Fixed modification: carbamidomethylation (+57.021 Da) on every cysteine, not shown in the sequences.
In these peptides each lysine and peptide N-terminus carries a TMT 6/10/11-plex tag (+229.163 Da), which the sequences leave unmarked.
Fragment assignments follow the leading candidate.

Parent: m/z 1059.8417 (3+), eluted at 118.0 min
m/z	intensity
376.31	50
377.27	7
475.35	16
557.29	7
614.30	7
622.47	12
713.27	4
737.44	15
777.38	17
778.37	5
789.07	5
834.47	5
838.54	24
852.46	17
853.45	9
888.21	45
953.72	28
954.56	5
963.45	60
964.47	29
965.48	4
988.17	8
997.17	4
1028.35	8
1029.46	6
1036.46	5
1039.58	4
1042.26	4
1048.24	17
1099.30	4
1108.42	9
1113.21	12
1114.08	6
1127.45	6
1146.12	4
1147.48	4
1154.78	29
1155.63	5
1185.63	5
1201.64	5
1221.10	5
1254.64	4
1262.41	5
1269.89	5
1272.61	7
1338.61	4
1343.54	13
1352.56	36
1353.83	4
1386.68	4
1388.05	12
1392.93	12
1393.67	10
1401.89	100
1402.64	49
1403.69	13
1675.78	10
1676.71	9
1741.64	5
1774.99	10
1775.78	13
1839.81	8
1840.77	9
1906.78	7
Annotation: {"y1+": 376.31, "y2+": 475.35, "y3+": 622.47, "y4+": 737.44, "y5+": 852.46, "y8+": 1185.63, "y9+": 1272.61, "y10+": 1403.69, "y18++": 1108.42, "b4+": 557.29, "b5+": 614.30, "b6+": 777.38, "b8+": 963.45, "b10+": 1147.48, "b14++": 789.07, "b15+": 1675.78, "b15++": 838.54, "b16+": 1774.99, "b16++": 888.21, "b18++": 997.17, "b20++": 1113.21, "b22++": 1221.10, "b24++": 1352.56, "b25++": 1401.89, "y7-H2O+": 1036.46, "y9-H2O+": 1254.64, "y10-NH3+": 1386.68, "b18-H2O++": 988.17, "b21-H2O++": 1154.78, "b17++ or y6+": 953.72, "b24-H2O++ or b24-NH3++": 1343.54, "y1+ isotope": 377.27, "b6+ isotope": 778.37, "y5+ isotope": 853.45, "b8+ isotope": 964.47, "b15+ isotope": 1676.71}
Peptide: GGNVGYGEPSDQADVVMSMTTDDFVK
Match confidence: 99%
Formula: C130[13C]8H215N31[15N]2O48S2; Calculated mass: 3176.5048 Da; Precursor mass error: -0.5 ppm; Bonds covered: 16 of 25; Source protein: Hydroxysteroid dehydrogenase-like protein 2 (HSDL2, Q6YN16); Organism: Homo sapiens

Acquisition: The sample comes from Homo sapiens. The protease used was trypsin. Mass spectrometer: Orbitrap Fusion Lumos. Fragmentation method: CID. Fragment masses are of low resolution, good to about 0.5 m/z.